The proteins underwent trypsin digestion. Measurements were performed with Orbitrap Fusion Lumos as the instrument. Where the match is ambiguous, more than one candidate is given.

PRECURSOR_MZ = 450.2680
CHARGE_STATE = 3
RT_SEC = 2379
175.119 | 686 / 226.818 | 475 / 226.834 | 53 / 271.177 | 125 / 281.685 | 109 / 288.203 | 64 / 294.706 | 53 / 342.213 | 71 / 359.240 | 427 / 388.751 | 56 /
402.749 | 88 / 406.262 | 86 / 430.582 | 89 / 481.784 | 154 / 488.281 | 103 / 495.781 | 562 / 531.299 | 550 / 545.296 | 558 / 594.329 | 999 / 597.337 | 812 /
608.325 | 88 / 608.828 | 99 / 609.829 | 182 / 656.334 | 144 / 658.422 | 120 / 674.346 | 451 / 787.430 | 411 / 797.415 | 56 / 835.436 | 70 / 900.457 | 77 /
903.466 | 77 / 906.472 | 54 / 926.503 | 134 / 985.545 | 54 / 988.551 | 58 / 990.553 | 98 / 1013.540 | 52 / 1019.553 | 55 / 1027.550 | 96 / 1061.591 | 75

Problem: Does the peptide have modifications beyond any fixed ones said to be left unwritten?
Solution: Yes: a TMTpro tag on the N-terminus.

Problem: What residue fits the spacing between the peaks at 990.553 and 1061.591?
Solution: gap=71.038; residue=alanine (A); residue mass=71.037

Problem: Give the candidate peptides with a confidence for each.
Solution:
1) [TMTpro]-TRLEGEALR [99%]

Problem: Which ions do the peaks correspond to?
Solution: y1 = 175.119; y2 = 288.203; y3 = 359.240; y4 = 488.281; y6 = 674.346; y7 = 787.430; b1 = 406.262; b2^2 = 281.685; b4^2 = 402.749; b6 = 990.553; b6^2 = 495.781; b7 = 1061.591; b7^2 = 531.299; y2-NH3 = 271.177; y3-NH3 = 342.213; y6-H2O = 656.334; y8-NH3 = 926.503; b3-NH3 = 658.422